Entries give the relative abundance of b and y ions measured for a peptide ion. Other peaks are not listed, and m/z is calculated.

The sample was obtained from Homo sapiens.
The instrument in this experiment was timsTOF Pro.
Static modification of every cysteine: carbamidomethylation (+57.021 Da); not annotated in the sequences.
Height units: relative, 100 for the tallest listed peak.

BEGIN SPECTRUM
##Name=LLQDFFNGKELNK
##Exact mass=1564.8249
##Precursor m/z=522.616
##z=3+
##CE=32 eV
mz|INTENSITY|ion
227.1754|52|b2+
261.1557|85|y2+
475.2587|72|y8++
503.2824|50|y4+
631.3774|49|y5+
670.3357|68|y11++
688.3988|34|y6+
726.8777|54|y12++
802.4418|100|y7+
949.5101|29|y8+
1096.5786|35|y9+
1211.6055|27|y10+
END SPECTRUM

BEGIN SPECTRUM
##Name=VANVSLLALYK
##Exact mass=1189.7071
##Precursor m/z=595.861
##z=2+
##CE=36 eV
mz|INTENSITY|ion
285.1557|28|b3+
310.1761|39|y2+
384.2242|18|b4+
423.2602|47|y3+
471.2562|9|b5+
494.2973|53|y4+
607.3813|27|y5+
697.4243|12|b7+
720.4655|19|y6+
768.4614|11|b8+
807.4975|100|y7+
906.5659|31|y8+
1020.6088|6|y9+
1091.6459|16|y10+
END SPECTRUM

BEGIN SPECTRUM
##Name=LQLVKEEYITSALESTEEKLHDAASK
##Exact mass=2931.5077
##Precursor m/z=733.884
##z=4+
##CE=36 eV
mz|INTENSITY|ion
242.1499|37|b2+
305.1819|87|y3+
355.2340|54|b3+
376.2191|43|y4+
435.2456|81|y8++
454.3024|62|b4+
499.7669|73|y9++
502.2766|54|b8++
558.8186|54|b9++
564.2882|79|y10++
628.3049|100|y6+
658.3281|59|y12++
711.4399|35|b6+
722.8494|55|y13++
741.3890|34|y7+
779.3914|47|y14++
840.4825|6|b7+
858.4260|94|y16++
869.4839|31|y8+
908.9498|95|y17++
998.5266|35|y9+
1003.5459|21|b8+
1032.5228|46|b18++
1176.0660|32|y21++
1315.6488|15|y12+
END SPECTRUM

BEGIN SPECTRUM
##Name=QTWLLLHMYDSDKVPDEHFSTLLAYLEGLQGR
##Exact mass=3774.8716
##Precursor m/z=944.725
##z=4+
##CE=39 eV
mz|INTENSITY|ion
360.1990|100|y3+
416.1928|7|b3+
529.2769|61|b4+
530.3045|95|y5+
659.3471|33|y6+
694.8370|6|b11++
772.4312|7|y7+
852.9570|48|y15++
865.9322|48|b14++
935.4945|46|y8+
1006.5316|38|y9+
1023.5444|57|b8+
1119.6157|6|y10+
1232.6997|39|y11+
END SPECTRUM

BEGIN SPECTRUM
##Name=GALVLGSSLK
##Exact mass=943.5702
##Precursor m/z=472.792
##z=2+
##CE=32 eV
mz|INTENSITY|ion
242.1499|41|b3+
434.2609|29|y4+
491.2824|23|y5+
604.3665|100|y6+
703.4349|40|y7+
887.5560|42|y9+
END SPECTRUM

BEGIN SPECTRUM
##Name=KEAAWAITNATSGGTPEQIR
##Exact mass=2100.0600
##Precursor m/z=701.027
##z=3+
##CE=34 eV
mz|INTENSITY|ion
321.6821|100|y5++
586.2984|45|b5+
642.3569|35|y5+
657.3355|7|b6+
743.4046|77|y6+
770.4196|61|b7+
800.4261|40|y7+
857.4476|25|y8+
871.4672|46|b8+
907.4394|48|b18++
944.4796|34|y9+
END SPECTRUM

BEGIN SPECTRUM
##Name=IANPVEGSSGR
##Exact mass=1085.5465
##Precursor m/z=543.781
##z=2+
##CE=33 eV
mz|INTENSITY|ion
299.1714|12|b3+
319.1725|13|y3+
396.2242|19|b4+
406.2045|23|y4+
463.2259|30|y5+
592.2686|86|y6+
691.3369|54|y7+
788.3897|100|y8+
902.4326|34|y9+
973.4697|26|y10+
END SPECTRUM

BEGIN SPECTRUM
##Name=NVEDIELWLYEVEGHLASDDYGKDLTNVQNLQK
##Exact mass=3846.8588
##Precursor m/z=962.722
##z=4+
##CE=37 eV
mz|INTENSITY|ion
214.1186|41|b2+
343.1612|42|b3+
458.1881|76|b4+
502.2984|35|y4+
571.2722|85|b5+
630.3569|35|y5+
650.8646|46|y11++
679.3754|30|y12++
700.3148|65|b6+
760.9070|47|y13++
813.3989|39|b7+
818.4205|33|y14++
843.4683|5|y7+
919.4500|51|y16++
944.5160|27|y8+
954.9685|100|y17++
999.4782|10|b8+
1011.5106|47|y18++
1057.6000|16|y9+
1108.5508|44|y20++
1112.5623|27|b9+
1172.6270|25|y10+
1173.0720|57|y21++
1222.6062|23|y22++
1287.1276|16|y23++
1368.6592|21|y24++
END SPECTRUM

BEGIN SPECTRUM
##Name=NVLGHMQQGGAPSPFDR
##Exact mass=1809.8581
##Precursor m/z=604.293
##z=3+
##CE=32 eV
mz|INTENSITY|ion
359.6796|100|y6++
437.2143|52|y3+
521.2831|56|b5+
534.2671|71|y4+
652.3235|46|b6+
714.3279|83|y13++
718.3519|40|y6+
742.8386|87|y14++
799.3806|84|y15++
846.4105|56|y8+
903.4319|40|y9+
908.4407|44|b8+
1022.4836|62|b10+
1031.4905|44|y10+
1093.5208|8|b11+
1159.5491|32|y11+
1290.5896|26|y12+
END SPECTRUM